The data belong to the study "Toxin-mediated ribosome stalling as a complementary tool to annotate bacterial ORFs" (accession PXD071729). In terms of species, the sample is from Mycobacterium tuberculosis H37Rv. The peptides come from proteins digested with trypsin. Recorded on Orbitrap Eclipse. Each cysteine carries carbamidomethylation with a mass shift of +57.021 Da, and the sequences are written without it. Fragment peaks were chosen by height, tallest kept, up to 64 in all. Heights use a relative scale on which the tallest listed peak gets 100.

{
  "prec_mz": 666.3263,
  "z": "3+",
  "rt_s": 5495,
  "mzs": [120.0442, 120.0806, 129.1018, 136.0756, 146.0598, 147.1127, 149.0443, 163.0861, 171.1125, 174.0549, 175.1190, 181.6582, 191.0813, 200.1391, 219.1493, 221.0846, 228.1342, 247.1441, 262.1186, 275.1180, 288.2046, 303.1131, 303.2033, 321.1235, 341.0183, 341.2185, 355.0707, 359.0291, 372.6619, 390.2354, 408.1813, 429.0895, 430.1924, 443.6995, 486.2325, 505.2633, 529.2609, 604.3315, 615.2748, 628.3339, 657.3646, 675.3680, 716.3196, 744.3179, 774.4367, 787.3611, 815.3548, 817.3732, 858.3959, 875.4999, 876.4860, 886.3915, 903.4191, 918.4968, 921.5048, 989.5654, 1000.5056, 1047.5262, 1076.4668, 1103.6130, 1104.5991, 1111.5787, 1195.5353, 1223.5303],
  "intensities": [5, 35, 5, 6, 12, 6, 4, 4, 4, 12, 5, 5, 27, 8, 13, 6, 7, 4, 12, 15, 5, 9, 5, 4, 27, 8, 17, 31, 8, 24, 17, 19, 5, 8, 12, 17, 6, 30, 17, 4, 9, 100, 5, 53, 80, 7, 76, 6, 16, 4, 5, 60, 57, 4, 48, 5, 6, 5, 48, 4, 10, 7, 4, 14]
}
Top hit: RVDDEEAAW[Trp->Kynurenin]FVAVDSGVK (prob. 0.90)
Modified residues: oxidation to kynurenine on W9; Calculated mass: 1995.9538 Da; Error: +1.6 ppm; Explained intensity: 68%; Cleavages seen: 13 of 17; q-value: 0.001; From protein: GCN5-related N-acetyltransferase (Rv0730, I6XW38); Precursor neutral mass: 1995.957 Da
Fragment annotation: y_7 (675.3680), y_8 (774.4367), b_7 (815.3548), b_8 (886.3915), b_6 (744.3179), y_9 (921.5048), b_9 (1076.4668), b_2-NH3^2 (120.0806), y_6 (604.3315), y_4 (390.2354), b_7^2 (408.1813), b_5 (615.2748), y_5 (505.2633), a_8 (858.3959), b_10 (1223.5303), int(FV-CO) (219.1493), int(AW[Trp->Kynurenin]) (262.1186), b_4 (486.2325), y_7-H2O (657.3646), b_8^2 (443.6995), b_6^2 (372.6619), a_7 (787.3611), y_10 (1111.5787), y_1 (147.1127), a_6 (716.3196), y_1-H2O (129.1018), y_3 (303.2033), a_10 (1195.5353), int(FV) (247.1441), int(VA) (171.1125)